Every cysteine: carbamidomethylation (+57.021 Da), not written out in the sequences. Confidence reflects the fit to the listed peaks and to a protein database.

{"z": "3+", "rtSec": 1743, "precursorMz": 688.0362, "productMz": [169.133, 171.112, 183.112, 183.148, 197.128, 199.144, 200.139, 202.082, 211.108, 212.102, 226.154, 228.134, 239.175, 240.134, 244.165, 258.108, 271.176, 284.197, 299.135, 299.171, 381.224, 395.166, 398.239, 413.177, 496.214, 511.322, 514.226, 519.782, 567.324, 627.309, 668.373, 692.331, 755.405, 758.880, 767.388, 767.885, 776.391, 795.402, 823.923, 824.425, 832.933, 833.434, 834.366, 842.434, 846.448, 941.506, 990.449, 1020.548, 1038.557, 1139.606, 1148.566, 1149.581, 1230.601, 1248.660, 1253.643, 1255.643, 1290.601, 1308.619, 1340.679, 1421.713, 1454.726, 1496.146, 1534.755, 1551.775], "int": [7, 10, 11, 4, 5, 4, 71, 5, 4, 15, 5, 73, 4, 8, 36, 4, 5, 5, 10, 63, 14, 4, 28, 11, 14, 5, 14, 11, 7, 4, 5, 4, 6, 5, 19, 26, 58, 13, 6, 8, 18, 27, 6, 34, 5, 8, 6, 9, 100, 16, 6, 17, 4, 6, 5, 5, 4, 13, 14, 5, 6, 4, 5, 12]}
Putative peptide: NLAVLPNSNTPVSSTSVHPK [99%]
Molecular formula: C89H148N26O30; Precursor mass error: +0.6 ppm; Matched intensity: 83%; Bond coverage: 16 of 19; Protein match: T9SS type B sorting domain-containing protein (Fjoh_4934, A5FA40); Location: 176-195; Species: Flavobacterium johnsoniae; Measured neutral mass: 2061.087 Da
Assigned peaks:
169.133: int(PV-28)
171.112: int(AV)
197.128: int(PV)
200.139: a2
202.082: int(NS)
211.108: b2-17
212.102: int(PN)
226.154: y2-18
228.134: b2
244.165: y2
271.176: a3
284.197: int(LAV)
299.135: int(PNS)
299.171: b3
381.224: y3
398.239: b4
413.177: int(PNSN)
511.322: b5
514.226: int(PNSNT)
519.782: y10^2+
567.324: y5
668.373: y6
755.405: y7
767.388: y15-18^2+
767.885: y15-17^2+
776.391: y15^2+
823.923: y16-18^2+
824.425: y8-18
832.933: y16^2+
833.434: y16^2+ iso1
842.434: y8
941.506: y9
1020.548: y10-18
1038.557: y10
1139.606: y11
1253.643: y12
1340.679: y13
1454.726: y14
1534.755: y15-17
1551.775: y15

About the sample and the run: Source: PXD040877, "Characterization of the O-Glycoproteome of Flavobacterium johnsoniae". The sample is from Flavobacterium johnsoniae UW101. Protein cleavage by trypsin. Which instrument? Orbitrap Fusion Lumos.